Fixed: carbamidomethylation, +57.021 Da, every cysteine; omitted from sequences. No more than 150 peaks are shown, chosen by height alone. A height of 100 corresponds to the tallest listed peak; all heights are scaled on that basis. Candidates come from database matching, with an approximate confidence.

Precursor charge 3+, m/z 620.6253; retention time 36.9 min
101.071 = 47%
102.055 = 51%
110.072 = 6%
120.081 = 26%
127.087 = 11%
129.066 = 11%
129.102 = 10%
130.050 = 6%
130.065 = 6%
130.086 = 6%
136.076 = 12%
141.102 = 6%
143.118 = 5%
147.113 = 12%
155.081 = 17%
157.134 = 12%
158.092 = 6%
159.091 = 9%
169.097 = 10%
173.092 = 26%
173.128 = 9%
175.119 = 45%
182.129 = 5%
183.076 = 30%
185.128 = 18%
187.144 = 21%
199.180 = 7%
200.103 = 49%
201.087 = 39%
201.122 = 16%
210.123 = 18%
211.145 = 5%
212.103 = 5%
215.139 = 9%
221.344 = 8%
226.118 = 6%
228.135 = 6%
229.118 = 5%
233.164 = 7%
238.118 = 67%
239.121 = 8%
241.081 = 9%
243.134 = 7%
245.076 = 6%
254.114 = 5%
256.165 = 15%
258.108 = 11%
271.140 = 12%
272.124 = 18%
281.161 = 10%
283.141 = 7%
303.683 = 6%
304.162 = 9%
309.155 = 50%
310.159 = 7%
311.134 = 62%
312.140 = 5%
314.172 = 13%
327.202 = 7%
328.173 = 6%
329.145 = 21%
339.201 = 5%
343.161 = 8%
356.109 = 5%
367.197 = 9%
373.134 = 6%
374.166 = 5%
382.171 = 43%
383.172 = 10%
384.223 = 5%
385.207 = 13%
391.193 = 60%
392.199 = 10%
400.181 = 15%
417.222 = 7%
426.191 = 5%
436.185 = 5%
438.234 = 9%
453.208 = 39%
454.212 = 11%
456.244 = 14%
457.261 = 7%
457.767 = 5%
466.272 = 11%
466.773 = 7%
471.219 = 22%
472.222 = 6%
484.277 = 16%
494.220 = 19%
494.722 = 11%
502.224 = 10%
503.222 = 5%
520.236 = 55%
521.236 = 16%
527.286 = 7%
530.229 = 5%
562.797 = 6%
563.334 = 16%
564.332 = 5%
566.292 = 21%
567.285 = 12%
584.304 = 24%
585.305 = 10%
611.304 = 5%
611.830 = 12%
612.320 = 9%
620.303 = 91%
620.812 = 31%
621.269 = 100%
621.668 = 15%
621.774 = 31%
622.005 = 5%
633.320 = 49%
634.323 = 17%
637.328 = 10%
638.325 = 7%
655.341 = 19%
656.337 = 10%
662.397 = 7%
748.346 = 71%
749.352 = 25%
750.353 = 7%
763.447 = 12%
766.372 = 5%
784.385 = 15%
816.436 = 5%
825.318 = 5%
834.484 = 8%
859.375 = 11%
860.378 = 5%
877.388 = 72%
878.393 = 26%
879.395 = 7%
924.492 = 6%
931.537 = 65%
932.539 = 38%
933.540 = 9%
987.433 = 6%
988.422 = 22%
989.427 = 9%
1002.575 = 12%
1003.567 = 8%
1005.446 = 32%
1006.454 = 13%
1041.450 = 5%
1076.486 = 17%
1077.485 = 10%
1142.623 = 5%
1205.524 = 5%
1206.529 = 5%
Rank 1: EAQAALAEAQEDLESER (99%)
Mods: none; Mass error: -0.2 ppm; Share of listed intensity explained: 57%; Backbone bonds with an ion: 15 of 16; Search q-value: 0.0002; From protein: Myosin-14 (MYH14, Q7Z406); Residues: 1132-1148; Protein's organism: Homo sapiens
Annotated peaks:
877.39: y7
748.35: y6
311.13: b3-H2O
391.19: y3
520.24: y4
102.06: a1
633.32: y5
200.10: int(AQ)
101.07: imm(Q)
175.12: y1
382.17: b4-H2O
201.09: b2
453.21: b5-H2O
1005.45: y8
183.08: b2-H2O
173.09: a2
878.39: y7 M+1
749.35: y6 M+1
584.30: b6
471.22: b5
988.42: y8-NH3
566.29: b6-H2O
329.15: b3
494.22: y8-H2O^2
655.34: b7
272.12: int(AEA)
185.13: int(AL)
634.32: y5 M+1
1076.49: y9
201.12: int(DL-CO)
521.24: y4 M+1
256.17: int(AAL)
400.18: b4
784.39: b8
385.21: int(ALAE)
314.17: int(LAE)
1006.45: y8 M+1
271.14: int(AQA)
157.13: int(AL-CO)
494.72: y8-H2O^2 M+1
258.11: int(QE)
454.21: b5-H2O M+1
859.38: y7-H2O
383.17: b4-H2O M+1
585.31: b6 M+1
392.20: y3 M+1
502.22: y4-H2O
637.33: b7-H2O
1077.49: y9 M+1
304.16: y2
215.14: int(LE-CO)
989.43: y8-NH3 M+1
750.35: y6 M+2
327.20: int(AALA)
243.13: int(LE)
879.40: y7 M+2
373.13: int(QED)
472.22: b5 M+1
158.09: y1-NH3
987.43: y8-H2O
245.08: int(ED)
384.22: int(QAAL)
766.37: y14^2
1206.53: y10 M+1
229.12: int(DL)
374.17: y3-NH3
254.11: int(AEA-H2O)
1205.52: y10
860.38: y7-H2O M+1
530.23: y9-NH3^2
312.14: b3-H2O M+1

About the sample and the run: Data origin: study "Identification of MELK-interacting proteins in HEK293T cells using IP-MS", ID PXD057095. The material is from Homo sapiens. Conditions of this sample: strain: HEK293T; material: cell lysate; extract: anti-FLAG immunoprecipitate, 3×FLAG peptide eluate; time: 48 h after transfection. The peptides result from digestion with trypsin. Recorded with HCD fragmentation (instrument: Q Exactive HF).